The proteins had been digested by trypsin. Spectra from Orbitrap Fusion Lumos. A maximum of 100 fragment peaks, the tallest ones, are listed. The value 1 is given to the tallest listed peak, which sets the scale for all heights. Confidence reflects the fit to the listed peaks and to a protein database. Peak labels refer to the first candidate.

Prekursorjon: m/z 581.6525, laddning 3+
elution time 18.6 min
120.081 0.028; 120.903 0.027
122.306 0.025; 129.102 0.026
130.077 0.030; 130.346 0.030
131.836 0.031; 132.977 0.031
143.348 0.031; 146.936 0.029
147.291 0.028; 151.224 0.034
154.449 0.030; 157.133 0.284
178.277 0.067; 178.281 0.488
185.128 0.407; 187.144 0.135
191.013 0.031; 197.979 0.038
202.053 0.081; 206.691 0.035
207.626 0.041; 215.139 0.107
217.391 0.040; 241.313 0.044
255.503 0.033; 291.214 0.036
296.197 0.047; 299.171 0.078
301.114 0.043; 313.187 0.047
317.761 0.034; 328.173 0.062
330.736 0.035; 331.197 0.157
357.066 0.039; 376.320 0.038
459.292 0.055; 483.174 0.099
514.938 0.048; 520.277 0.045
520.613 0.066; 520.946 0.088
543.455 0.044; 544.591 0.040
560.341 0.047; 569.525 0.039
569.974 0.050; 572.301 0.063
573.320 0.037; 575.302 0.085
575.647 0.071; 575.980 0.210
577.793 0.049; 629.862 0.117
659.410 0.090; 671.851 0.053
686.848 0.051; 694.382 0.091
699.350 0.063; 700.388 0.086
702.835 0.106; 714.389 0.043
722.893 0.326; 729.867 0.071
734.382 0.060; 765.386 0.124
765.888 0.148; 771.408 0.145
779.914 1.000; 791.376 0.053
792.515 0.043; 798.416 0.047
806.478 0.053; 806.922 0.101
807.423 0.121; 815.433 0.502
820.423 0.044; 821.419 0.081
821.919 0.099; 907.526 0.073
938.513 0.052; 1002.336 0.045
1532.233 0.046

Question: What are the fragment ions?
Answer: y3 (331.197), y4 (459.292), y5 (560.341), y6 (659.410), y7 (806.478), y8 (907.526), y10 2+ (573.320), y11 2+ (629.862), y12 2+ (694.382), y13 2+ (722.893), y14 2+ (779.914), y14 3+ (520.277), y15 2+ (815.433), b2 (185.128), b3 (299.171), y1-H2O (129.102), y3-H2O (313.187), y14-NH3 2+ (771.408), y15-NH3 2+ (806.922), a2 (157.133), prec-H2O 3+ (575.647), prec-NH3 3+ (575.980), int. LT-CO (187.144), int. LT (215.139), int. NGE (301.114), imm(F) (120.081), y14 3+ M+1 (520.613), y14 3+ M+2 (520.946), y15-NH3 2+ M+1 (807.423)

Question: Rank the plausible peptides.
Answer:
1. LANGELTHTFVTKPSK	99%